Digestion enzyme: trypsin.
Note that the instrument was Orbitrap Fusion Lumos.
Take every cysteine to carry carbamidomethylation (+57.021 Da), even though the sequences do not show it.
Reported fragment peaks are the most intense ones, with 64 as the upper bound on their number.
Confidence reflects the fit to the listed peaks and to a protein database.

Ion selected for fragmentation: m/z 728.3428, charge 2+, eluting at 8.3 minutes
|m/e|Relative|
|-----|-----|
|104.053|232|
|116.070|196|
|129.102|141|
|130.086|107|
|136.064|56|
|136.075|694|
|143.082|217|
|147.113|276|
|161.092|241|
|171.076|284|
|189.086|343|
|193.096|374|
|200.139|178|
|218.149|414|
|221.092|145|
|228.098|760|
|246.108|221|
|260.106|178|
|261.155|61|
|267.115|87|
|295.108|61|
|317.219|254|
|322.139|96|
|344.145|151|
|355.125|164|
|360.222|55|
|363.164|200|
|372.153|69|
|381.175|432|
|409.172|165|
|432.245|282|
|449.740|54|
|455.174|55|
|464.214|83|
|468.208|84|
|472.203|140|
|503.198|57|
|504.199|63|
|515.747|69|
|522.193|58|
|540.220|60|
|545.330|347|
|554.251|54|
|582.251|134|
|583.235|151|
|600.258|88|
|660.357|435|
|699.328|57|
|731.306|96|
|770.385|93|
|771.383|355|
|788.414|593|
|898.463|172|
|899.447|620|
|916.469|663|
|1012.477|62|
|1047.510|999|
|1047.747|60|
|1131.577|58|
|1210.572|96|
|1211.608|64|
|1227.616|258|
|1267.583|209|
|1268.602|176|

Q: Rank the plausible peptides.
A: STGYMQQDLDVAK
Estimated confidence: 0.99

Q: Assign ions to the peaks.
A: 104.05 -> Imm-M | 129.10 -> y1-H2O | 130.09 -> y1-NH3 | 136.08 -> Imm-Y | 147.11 -> y1 | 161.09 -> a2 | 171.08 -> b2-H2O | 189.09 -> b2 | 193.10 -> int(GY-CO) | 200.14 -> y2-H2O | 218.15 -> y2 | 221.09 -> int(GY) | 228.10 -> b3-H2O | 246.11 -> b3 | 260.11 -> int(MQ) | 267.12 -> int(YM-CO) | 295.11 -> int(YM) | 317.22 -> y3 | 322.14 -> int(TGY) | 344.15 -> int(DLD) | 372.15 -> int(QQD) | 381.18 -> a4 | 409.17 -> b4 | 432.25 -> y4 | 449.74 -> y8-H2O²⁺ | 472.20 -> int(QDLD) | 515.75 -> y9-NH3²⁺ | 545.33 -> y5 | 660.36 -> y6 | 771.38 -> y7-NH3 | 788.41 -> y7 | 898.46 -> y8-H2O | 899.45 -> y8-NH3 | 916.47 -> y8 | 1047.51 -> y9 | 1210.57 -> y10 | 1267.58 -> y11

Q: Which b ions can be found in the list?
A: b2, b3 and b4.

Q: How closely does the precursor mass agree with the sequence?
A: The error is -0.1 ppm relative to the theoretical m/z of 728.3428.

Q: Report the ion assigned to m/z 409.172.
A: m/z 409.172 is due to b4, that is, the first 4 residues (STGY), charge 1+.